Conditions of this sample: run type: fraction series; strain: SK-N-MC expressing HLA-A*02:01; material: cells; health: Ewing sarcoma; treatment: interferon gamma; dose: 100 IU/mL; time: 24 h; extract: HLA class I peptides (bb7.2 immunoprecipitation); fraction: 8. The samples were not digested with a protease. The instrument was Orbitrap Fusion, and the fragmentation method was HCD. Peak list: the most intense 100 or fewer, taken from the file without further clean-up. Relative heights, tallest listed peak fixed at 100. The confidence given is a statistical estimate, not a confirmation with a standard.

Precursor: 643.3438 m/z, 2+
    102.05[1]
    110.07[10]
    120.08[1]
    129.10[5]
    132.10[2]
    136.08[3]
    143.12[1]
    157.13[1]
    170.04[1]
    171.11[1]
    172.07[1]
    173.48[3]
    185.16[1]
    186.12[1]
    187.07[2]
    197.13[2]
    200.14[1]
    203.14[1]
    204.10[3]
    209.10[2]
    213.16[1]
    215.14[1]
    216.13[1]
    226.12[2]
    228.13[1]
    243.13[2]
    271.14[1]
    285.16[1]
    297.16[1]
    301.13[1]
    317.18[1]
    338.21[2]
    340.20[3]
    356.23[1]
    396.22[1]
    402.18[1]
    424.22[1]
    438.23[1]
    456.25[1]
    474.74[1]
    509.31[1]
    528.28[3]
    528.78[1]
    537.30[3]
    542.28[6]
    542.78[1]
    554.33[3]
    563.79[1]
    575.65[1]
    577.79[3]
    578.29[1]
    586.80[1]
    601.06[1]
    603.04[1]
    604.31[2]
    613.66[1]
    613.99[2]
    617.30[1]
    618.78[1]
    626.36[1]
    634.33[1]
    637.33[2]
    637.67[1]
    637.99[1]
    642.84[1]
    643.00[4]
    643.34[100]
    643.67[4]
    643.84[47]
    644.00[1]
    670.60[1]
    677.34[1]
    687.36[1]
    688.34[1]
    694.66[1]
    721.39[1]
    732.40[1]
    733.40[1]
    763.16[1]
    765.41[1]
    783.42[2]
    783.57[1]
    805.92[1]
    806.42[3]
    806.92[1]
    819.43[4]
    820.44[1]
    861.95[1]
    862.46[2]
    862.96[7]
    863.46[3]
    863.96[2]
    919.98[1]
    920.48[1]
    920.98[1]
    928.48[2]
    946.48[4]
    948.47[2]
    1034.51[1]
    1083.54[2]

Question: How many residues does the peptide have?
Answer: Peptide length = 11 residues.

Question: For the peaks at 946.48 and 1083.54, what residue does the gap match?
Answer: The spacing comes out at 137.06. That corresponds to histidine (H), residue mass 137.06.

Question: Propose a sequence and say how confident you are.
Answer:
#1 [-17.0265]-QLLESKTYHAL, 99%

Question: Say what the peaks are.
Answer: y1 at 132.10 | y2 at 203.14 | y3 at 340.20 | y5 at 604.31 | y6 at 732.40 | y7 at 819.43 | y8 at 948.47 | y8²⁺ at 474.74 | b3 at 338.21 | b7 at 783.42 | b8 at 946.48 | b9 at 1083.54 | b9²⁺ at 542.28 | b10²⁺ at 577.79 | b7-H2O at 765.41 | b8-H2O at 928.48 | a2 at 197.13 | p-H2O²⁺ at 634.33 | p²⁺ at 643.34 | int. SKT at 317.18 | int. TYH at 402.18 | imm E at 102.05 | imm H at 110.07 | imm Y at 136.08 | b9²⁺ M+1 at 542.78 | b10²⁺ M+1 at 578.29 | p²⁺ M+1 at 643.84 | y6 M+1 at 733.40 | y7 M+1 at 820.44

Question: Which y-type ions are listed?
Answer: y1, y2, y3, y5, y6, y7 and y8.

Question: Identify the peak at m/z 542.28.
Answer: m/z 542.28, ion b9²⁺, the first 9 residues (QLLESKTYH), charge 2+.

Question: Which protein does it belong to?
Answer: 26S proteasome non-ATPase regulatory subunit 11 (PSMD11, O00231), residues 170 to 180.